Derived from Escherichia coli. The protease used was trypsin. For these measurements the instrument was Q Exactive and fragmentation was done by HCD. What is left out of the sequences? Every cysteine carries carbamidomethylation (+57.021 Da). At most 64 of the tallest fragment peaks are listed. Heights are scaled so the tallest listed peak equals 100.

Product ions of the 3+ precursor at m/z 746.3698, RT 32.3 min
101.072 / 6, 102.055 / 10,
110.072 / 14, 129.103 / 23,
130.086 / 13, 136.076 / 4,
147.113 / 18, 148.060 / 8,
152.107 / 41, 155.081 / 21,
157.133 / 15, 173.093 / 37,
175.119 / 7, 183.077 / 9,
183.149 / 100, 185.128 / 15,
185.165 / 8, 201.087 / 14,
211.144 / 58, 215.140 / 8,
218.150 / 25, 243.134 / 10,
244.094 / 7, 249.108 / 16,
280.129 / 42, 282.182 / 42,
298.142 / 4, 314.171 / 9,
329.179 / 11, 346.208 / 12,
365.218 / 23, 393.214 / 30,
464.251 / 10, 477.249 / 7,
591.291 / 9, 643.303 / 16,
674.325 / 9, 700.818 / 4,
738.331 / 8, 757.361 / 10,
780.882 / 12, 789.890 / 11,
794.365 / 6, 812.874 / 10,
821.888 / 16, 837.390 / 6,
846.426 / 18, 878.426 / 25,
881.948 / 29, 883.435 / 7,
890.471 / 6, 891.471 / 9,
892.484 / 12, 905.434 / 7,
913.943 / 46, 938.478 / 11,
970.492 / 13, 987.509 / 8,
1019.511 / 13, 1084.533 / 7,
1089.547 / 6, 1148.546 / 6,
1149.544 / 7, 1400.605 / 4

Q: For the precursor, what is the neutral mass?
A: Computed: 2236.088 Da. Method: (m/z − 1.00728) × 3.

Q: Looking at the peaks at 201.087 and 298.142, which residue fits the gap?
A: Gap: 97.055 | Match: proline (P) | Residue mass: 97.053

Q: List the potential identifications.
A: EAPLAIELDHDK[+68.0262]VM[+15.9949]NMQAK
Estimated confidence: 99%

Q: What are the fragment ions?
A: int PL-CO at 183.149; int PL at 211.144; y(15)++ at 913.943; int APL at 282.182; b(3)-H2O at 280.129; a(2) at 173.093; b(4)-H2O at 393.214; y(15)-CH4SO++ at 881.948; y(14)++ at 878.426; y(2) at 218.150; y(1)-H2O at 129.103; y(14)-CH4SO++ at 846.426; y(1) at 147.113; y(10)++ at 643.303; y(13)++ at 821.888; int LA-CO at 157.133; int LA at 185.128; b(2) at 201.087; H immonium at 110.072; y(1)-NH3 at 130.086; y(16)++ at 970.492; y(3) at 346.208; y(3)-NH3 at 329.179; a(1) at 102.055; int IE at 243.134; b(5)-H2O at 464.251; y(12)++ at 757.361; y(13)-H2O++ at 812.874; y(6)-CH4SO at 674.325; int AIE at 314.171; b(2)-H2O at 183.077; y(5) at 591.291; y(6) at 738.331; int IE-CO at 215.140; y(4) at 477.249; y(9) M+1 at 1149.544; y(15)-NH3++ at 905.434; y(9) at 1148.546; Q immonium at 101.072; b(10) at 1089.547; y(7) at 837.390; b(3) at 298.142; y(11)++ at 700.818

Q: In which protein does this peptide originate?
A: Large ribosomal subunit protein bL25 (rplY, P68919), residues 35 to 53.

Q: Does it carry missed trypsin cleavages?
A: It has none.